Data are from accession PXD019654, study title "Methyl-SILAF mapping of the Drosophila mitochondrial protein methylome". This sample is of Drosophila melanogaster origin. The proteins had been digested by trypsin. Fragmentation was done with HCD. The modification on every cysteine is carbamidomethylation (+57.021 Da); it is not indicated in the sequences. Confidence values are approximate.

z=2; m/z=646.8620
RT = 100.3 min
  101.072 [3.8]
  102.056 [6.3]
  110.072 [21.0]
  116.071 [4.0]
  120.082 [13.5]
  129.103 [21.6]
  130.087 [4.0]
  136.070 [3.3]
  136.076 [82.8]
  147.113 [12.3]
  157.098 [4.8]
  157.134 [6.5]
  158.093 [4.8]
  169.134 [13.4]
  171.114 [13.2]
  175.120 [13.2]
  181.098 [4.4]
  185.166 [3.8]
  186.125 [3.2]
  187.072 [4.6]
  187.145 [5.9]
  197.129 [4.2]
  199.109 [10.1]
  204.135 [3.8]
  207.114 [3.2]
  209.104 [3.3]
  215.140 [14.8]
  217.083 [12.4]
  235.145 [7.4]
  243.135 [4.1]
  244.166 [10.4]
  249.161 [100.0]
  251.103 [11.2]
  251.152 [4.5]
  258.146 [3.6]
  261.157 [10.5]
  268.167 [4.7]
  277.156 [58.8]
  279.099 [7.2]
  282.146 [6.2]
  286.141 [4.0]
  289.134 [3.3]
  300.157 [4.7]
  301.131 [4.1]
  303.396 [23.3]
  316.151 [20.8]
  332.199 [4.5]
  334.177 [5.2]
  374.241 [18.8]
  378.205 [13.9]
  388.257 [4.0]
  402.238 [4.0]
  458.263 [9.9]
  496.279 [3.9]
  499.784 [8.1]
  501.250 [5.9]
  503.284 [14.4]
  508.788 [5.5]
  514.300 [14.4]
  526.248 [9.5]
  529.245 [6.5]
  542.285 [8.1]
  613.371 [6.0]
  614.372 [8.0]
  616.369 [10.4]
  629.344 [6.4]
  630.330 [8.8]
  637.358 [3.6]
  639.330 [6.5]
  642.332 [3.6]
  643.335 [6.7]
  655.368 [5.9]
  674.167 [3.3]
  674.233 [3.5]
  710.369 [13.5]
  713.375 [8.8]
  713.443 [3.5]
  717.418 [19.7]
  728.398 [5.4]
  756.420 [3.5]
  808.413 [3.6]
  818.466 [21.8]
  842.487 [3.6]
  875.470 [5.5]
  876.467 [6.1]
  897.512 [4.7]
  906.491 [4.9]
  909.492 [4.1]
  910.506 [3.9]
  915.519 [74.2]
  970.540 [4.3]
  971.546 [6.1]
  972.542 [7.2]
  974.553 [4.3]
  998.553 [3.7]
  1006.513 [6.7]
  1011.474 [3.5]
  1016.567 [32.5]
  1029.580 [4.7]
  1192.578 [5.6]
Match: YLTPTTLELGGK - very strong
Modified residues: none
Error: +5.5 ppm
Explained intensity: 58%
Bonds covered: 10 of 11
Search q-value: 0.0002
Order taken from the database: Y1-L2
Peak annotations: E immonium = 102.056, y1-H2O = 129.103, y1-NH3 = 130.087, Y immonium = 136.076, y1 = 147.113, int. LG = 171.114, int. TP-H2O = 181.098, y2-H2O = 186.125, int. LT-CO = 187.145, int. LT-H2O = 197.129, int. TP = 199.109, y2 = 204.135, int. LT = 215.140, int. LE = 243.135, a2 = 249.161, y3 = 261.157, b2 = 277.156, int. TPT-H2O = 282.146, int. TPT = 300.157, y4 = 374.241, b3 = 378.205, y9 2+ = 458.263, y10-H2O 2+ = 499.784, y5 = 503.284, y10 2+ = 508.788, int. PTTLE = 542.285, y6 = 616.369, int. PTTLEL = 655.368, y7 = 717.418, y8 = 818.466, y9-H2O = 897.512, y9 = 915.519, y10-H2O = 998.553, y10 = 1016.567